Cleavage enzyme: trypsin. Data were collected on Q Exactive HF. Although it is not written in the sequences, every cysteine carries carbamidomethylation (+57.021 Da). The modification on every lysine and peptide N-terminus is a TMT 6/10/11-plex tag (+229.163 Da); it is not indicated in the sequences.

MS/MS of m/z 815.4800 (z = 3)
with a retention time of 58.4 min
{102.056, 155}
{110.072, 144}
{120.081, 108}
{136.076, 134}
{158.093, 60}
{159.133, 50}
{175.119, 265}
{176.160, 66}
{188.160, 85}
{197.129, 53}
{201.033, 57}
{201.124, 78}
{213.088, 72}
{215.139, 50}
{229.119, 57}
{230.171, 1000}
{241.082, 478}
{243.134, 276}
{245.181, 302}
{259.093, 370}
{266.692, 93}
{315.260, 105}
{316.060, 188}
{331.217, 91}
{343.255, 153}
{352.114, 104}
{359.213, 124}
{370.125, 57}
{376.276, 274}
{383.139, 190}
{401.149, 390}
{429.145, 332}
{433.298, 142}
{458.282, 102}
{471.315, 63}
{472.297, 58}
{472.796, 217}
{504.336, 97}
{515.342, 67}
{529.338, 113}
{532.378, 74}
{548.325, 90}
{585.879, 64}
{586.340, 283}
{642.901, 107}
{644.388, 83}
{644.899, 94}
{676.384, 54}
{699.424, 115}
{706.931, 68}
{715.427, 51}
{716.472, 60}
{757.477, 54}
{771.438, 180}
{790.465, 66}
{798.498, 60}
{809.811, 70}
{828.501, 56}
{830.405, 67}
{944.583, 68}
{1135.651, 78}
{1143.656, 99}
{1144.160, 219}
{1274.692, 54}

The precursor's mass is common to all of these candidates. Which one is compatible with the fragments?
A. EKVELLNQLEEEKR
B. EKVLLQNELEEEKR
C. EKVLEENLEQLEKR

A, namely EKVELLNQLEEEKR. Counting the matched b and y ions gives 14 for A, 9 for B and 8 for C.

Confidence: fairly confident
Identified fragments:
m/z 175.12: y(1)
m/z 532.38: y(2)
m/z 266.69: y(2)^2
m/z 331.22: y(3)^2
m/z 790.47: y(4)
m/z 1274.69: y(8)
m/z 359.21: b(1)
m/z 716.47: b(2)
m/z 944.58: b(4)
m/z 472.80: b(4)^2
m/z 529.34: b(5)^2
m/z 585.88: b(6)^2
m/z 642.90: b(7)^2
m/z 706.93: b(8)^2
m/z 158.09: y(1)-17
m/z 644.39: y(3)-17
m/z 809.81: p-17^3
m/z 102.06: E immonium
m/z 230.17: whole tag